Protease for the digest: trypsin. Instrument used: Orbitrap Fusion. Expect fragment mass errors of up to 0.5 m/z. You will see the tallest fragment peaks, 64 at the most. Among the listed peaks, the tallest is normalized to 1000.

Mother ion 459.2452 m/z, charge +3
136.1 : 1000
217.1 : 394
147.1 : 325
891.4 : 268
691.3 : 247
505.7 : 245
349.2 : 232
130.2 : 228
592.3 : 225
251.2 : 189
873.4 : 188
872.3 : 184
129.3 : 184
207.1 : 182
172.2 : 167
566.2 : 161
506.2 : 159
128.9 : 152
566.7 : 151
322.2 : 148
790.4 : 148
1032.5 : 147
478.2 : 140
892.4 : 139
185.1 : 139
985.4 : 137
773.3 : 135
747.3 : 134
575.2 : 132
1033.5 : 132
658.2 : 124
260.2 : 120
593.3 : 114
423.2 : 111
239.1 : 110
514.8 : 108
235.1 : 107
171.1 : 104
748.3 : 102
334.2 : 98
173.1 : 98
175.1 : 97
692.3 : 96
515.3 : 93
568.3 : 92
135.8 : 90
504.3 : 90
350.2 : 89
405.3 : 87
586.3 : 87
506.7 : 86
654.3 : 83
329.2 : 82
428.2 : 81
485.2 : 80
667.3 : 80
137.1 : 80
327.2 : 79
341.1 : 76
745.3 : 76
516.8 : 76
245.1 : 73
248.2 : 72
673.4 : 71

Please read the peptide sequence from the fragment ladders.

Precursor at m/z 459.2452 and 3+, hence neutral mass 1374.714 Da.

y series from the C-terminal end, starting value H2O + H+ (19.018):
y1 147.1: +128.1 = K/Q
y2 248.2: +101.1 = T
y3 349.2: +101.0 = T
y4 478.2: +129.0 = E
y5 592.3: +114.1 = N
y6 691.3: +99.0 = V
y7 790.4: +99.1 = V
y8 891.4: +101.0 = T
Between the last y ion and the whole peptide (MH+): 484.3 = a stretch that the mass alone does not identify

b ions, from the N-terminus, starting at a proton (1.007):
b2 235.1: +234.1 = tentatively A + Y, or F + S, or H + P, or M(+15.99) + S, order unknown
b4 485.2: +250.1 = tentatively H + L/I, or S + Y, order unknown
b5 586.3: +101.1 = T

Partial sequence: [234.1][250.1]TVVNETT(K/Q).

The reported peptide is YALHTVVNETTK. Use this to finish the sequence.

234.1 = YA (calculated 234.100)
250.1 = LH (calculated 250.143)
Calculated mass 1374.714 Da; observed 1374.714 Da.

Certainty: 99%
Labelled peaks:
* 147.1 = y(1)
* 248.2 = y(2)
* 349.2 = y(3)
* 478.2 = y(4)
* 592.3 = y(5)
* 691.3 = y(6)
* 790.4 = y(7)
* 891.4 = y(8)
* 515.3 = y(9)^2+
* 235.1 = b(2)
* 485.2 = b(4)
* 586.3 = b(5)
* 575.2 = y(5)-17
* 673.4 = y(6)-18
* 217.1 = b(2)-18
* 568.3 = b(5)-18
* 667.3 = b(6)-18
* 334.2 = b(6)-18^2+
* 207.1 = a(2)
* 175.1 = y(3)^2+ or b(3)^2+
* 136.1 = Y immonium
* 593.3 = y(5) isotope
* 692.3 = y(6) isotope
* 892.4 = y(8) isotope